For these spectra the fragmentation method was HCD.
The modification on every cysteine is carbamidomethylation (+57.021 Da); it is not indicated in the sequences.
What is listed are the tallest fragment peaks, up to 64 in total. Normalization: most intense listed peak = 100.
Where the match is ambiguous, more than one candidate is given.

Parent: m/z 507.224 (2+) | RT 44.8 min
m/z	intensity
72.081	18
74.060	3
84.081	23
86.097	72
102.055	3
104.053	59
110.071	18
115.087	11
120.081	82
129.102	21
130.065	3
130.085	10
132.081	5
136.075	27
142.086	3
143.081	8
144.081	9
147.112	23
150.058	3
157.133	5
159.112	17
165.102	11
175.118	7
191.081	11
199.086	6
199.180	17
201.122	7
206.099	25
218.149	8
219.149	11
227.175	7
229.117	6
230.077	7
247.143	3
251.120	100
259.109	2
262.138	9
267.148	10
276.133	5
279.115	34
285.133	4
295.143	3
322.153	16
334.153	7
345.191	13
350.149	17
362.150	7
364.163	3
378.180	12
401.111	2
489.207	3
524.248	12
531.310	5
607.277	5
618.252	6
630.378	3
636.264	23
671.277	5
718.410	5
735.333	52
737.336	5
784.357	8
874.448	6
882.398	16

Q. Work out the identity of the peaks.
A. 147.112: y1; 218.149: y2; 735.333: y6; 882.398: y7; 279.115: b2; 378.180: b3; 636.264: b5; 129.102: y1-H2O; 130.085: y1-NH3; 201.122: y2-NH3; 489.207: y4-H2O; 618.252: b5-H2O; 251.120: a2; 219.149: internal FV-CO; 229.117: internal VE; 247.143: internal FV; 72.081: imm(V); 84.081: imm(K-NH3); 102.055: imm(E); 104.053: imm(M); 120.081: imm(F)

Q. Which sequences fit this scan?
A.
* MFVEECAK: 99%